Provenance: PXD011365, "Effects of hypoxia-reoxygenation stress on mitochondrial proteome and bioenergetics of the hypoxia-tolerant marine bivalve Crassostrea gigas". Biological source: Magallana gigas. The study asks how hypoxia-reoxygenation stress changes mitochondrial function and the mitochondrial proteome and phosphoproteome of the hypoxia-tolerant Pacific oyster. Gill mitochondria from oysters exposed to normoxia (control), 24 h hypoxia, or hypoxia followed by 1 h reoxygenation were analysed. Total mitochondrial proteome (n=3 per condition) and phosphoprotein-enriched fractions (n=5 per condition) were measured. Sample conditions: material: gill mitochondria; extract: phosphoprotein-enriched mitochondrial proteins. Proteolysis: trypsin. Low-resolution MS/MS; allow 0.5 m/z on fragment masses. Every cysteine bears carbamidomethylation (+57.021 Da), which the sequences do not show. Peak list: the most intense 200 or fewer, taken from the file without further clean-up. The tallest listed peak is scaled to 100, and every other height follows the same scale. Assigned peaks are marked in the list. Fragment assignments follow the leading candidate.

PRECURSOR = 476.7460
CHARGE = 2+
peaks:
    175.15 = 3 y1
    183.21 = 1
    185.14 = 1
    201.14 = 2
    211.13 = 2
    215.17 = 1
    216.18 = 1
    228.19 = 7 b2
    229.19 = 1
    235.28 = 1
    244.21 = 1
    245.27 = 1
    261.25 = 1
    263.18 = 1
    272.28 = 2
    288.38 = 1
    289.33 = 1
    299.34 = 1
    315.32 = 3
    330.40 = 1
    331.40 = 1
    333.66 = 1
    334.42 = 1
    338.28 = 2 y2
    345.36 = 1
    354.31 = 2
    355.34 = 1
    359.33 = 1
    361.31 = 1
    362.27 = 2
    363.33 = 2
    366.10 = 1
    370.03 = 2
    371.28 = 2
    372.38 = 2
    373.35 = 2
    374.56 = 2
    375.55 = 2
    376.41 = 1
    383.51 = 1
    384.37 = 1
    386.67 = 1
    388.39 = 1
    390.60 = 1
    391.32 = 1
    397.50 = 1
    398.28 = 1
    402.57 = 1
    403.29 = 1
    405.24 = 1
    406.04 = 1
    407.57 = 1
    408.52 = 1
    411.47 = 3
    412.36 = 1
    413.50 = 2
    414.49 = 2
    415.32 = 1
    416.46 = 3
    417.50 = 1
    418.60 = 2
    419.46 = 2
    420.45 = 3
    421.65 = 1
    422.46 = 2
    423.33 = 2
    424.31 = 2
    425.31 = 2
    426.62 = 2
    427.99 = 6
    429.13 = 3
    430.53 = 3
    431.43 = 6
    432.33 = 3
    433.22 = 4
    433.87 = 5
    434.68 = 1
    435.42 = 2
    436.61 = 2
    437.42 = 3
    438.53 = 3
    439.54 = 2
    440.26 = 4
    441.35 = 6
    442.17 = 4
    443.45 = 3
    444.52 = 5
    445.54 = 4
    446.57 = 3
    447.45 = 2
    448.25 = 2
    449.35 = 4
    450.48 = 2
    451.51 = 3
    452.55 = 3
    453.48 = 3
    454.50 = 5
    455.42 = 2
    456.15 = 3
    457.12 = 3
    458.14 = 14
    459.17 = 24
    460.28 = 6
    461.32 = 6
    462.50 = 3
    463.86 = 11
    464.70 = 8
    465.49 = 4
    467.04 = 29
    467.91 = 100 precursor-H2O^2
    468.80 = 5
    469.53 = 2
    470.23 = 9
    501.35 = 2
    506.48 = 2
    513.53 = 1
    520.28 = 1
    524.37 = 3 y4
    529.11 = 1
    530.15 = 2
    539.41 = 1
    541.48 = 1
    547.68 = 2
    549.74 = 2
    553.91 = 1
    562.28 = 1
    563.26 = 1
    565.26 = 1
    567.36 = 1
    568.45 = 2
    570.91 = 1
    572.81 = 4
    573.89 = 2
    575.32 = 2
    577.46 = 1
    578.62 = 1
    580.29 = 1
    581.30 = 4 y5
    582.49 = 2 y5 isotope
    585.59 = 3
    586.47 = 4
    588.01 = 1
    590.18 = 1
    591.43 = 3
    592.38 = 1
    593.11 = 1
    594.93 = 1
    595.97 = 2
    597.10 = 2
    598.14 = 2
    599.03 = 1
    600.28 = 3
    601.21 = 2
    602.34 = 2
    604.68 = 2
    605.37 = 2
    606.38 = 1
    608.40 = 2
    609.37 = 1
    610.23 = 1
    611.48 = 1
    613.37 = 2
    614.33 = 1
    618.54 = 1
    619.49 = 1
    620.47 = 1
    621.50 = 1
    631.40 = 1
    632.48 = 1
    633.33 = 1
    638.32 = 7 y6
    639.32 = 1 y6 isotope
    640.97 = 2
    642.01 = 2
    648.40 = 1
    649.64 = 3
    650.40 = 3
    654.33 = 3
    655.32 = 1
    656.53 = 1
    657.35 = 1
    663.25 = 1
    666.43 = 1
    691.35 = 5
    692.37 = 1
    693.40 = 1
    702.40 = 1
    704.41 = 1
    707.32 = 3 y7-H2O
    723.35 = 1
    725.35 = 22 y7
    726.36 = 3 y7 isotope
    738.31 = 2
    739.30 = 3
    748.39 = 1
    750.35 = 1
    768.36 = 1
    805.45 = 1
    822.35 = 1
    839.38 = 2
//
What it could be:
#1 LNSGGSVYR (prob. 99%)
Mods: none
Chemical formula: C40H65N13O14
Calculated monoisotopic mass: 951.4774 Da
Precursor mass error: +0.1 ppm
Share of listed intensity explained: 26%
Cleavages seen: 6 of 8
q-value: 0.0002
Measured neutral mass: 951.477 Da
Stretches of unproven order: L1-N2, S6-V7